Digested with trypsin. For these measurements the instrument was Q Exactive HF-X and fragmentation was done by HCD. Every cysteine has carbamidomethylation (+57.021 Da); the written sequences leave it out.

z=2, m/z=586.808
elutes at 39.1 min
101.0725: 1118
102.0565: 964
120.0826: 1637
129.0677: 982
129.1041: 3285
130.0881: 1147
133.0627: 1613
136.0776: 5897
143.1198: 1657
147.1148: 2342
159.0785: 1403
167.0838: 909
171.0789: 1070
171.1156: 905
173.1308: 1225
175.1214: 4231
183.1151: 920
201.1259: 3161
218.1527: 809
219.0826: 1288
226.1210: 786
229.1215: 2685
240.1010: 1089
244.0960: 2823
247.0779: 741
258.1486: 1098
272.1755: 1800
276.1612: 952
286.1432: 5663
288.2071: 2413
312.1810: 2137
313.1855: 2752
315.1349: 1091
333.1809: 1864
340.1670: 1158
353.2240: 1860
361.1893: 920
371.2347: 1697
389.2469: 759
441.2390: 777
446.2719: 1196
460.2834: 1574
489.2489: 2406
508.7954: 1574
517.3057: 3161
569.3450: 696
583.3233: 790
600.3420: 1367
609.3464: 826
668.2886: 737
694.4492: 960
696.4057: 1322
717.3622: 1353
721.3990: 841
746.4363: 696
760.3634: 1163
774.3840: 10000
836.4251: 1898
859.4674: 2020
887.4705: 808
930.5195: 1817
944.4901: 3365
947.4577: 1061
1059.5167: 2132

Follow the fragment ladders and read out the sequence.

The precursor appears at m/z 586.808 with charge 2+; its neutral mass is 1171.601 Da.

The y ions, taken from the C-terminus, build up from water plus a proton (19.018):
y1 175.1214: +156.1036 = R
y? 361.1893: +186.0679 = tentatively W, or A + D, or E + G, order unknown
y? 489.2489: +128.0596 = Q
y? 717.3622: +228.1133 = tentatively D + L/I, or E + V, order unknown
y? 774.3840: +57.0218 = G
y? 887.4705: +113.0865 = L/I
y? 944.4901: +57.0196 = G
y? 1059.5167: +115.0266 = D
MH+ minus the last y ion: 113.09 = L/I

The b series is read from the N-terminus and starts from a proton (1.007):
b2 229.1215: +228.1142 = tentatively D + L/I, or E + V, order unknown
b3 286.1432: +57.0217 = G

The steps fix LDGLG[gap 228.1133]Q[gap 186.0679]R, where a mass stands for residues that they leave open. Mass does not tell L from I, so L stands for either.

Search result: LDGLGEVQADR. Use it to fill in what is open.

228.1133 Da is EV, whose residues add up to 228.111.
186.0679 Da is AD, whose residues add up to 186.064.
Whole peptide: calculated 1171.583 Da, measured 1171.601.

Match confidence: firm, 99%
Peak annotations: imm. Q = 101.0725, imm. E = 102.0565, y1 = 175.1214, a2 = 201.1259, b2 = 229.1215, a3 = 258.1486, b3 = 286.1432, QAD internal = 315.1349, y3 = 361.1893, y4 = 489.2489, y6 = 717.3622, y7 = 774.3840, y8 = 887.4705, y9 = 944.4901, y10 = 1059.5167
Probable second peptide in the scan: RAGKPLAPGANPSYQDGAFLGEK (4+), giving y1 = 147.1148, y2 = 276.1612, y3 = 333.1809, b7 = 694.4492, y7 = 721.3990, y8 = 836.4251